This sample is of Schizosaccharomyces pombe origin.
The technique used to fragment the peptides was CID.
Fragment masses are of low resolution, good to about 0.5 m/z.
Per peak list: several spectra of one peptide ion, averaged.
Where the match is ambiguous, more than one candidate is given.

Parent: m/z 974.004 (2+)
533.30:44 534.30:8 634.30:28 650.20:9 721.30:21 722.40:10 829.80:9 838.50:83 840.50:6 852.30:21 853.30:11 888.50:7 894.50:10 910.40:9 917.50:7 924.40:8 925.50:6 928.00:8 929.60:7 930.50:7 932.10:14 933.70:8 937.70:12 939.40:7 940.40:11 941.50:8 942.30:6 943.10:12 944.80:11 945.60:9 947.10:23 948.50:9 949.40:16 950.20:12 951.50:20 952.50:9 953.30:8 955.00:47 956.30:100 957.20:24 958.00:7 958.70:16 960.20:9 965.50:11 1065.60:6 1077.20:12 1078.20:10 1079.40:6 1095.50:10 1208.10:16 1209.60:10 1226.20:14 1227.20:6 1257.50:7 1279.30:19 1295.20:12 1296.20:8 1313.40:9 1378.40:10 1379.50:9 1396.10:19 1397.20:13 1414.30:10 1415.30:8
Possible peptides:
#1 ATVPEAVSNIIMSTPFNR (0.99)
PTMs: none
Chemical formula: C85H139N23O27S
Calculated monoisotopic mass: 1945.9931 Da
Explained intensity: 28%
Bonds covered: 5 of 17
Protein match: Probable acetolactate synthase small subunit (SPBC14C8.04, O60086)
Protein's organism: Schizosaccharomyces pombe
Identified fragments:
533.30 44 y4
534.30 8 y4 isotope
634.30 28 y5
650.20 9 b7-H2O
721.30 21 y6
722.40 10 y6 isotope
829.80 9 none
838.50 83 y15++
840.50 6 none
852.30 21 y7
853.30 11 y7 isotope
888.50 7 none
894.50 10 none
910.40 9 none
917.50 7 none
924.40 8 none
925.50 6 none
928.00 8 none
929.60 7 y17-H2O++
930.50 7 none
932.10 14 none
933.70 8 none
937.70 12 none
939.40 7 none
940.40 11 none
941.50 8 none
942.30 6 none
943.10 12 none
944.80 11 none
945.60 9 none
947.10 23 none
948.50 9 none
949.40 16 none
950.20 12 none
951.50 20 none
952.50 9 none
953.30 8 none
955.00 47 none
956.30 100 none
957.20 24 none
958.00 7 none
958.70 16 none
960.20 9 none
965.50 11 none
1065.60 6 none
1077.20 12 none
1078.20 10 none
1079.40 6 none
1095.50 10 b11
1208.10 16 none
1209.60 10 b12-NH3
1226.20 14 none
1227.20 6 none
1257.50 7 none
1279.30 19 none
1295.20 12 none
1296.20 8 none
1313.40 9 none
1378.40 10 none
1379.50 9 none
1396.10 19 none
1397.20 13 none
1414.30 10 none
1415.30 8 none